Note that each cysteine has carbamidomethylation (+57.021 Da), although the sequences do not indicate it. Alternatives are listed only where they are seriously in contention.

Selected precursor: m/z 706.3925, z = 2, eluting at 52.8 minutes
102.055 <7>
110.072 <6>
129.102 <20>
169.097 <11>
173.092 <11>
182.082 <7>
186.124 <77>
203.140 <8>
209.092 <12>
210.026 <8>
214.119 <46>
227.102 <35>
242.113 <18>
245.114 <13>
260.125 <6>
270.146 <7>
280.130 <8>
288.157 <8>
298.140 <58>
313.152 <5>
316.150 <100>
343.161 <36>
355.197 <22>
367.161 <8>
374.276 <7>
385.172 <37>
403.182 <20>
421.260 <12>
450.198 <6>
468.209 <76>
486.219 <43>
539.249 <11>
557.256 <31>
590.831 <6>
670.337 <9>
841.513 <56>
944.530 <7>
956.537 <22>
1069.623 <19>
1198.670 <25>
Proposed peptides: {"NVEIDPEIQKVK": "90%"}
PTMs: none; Error: -1.0 ppm; Explained intensity: 36%; Bond coverage: 5 of 11; Species: Homo sapiens; Residues the ladder does not order: N1-V2, P6-Q9, K10-K12
Matched peaks: 374.28 y3, 841.51 y7, 421.26 y7(2+), 956.54 y8, 1069.62 y9, 1198.67 y10, 214.12 b2, 343.16 b3, 129.10 y1-H2O, 590.83 y10-H2O(2+), 186.12 a2, 102.06 immonium E

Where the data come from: The biological material was derived from Homo sapiens. Sample conditions: material: prefrontal cortex, sarkosyl-insoluble filament extract; clinical group: FTLD-TDP type C; extract: sarkosyl-insoluble, chymotrypsin digest; fraction: 1. Digestion was done with chymotrypsin. MS/MS on Q Exactive Plus, fragmentation by HCD.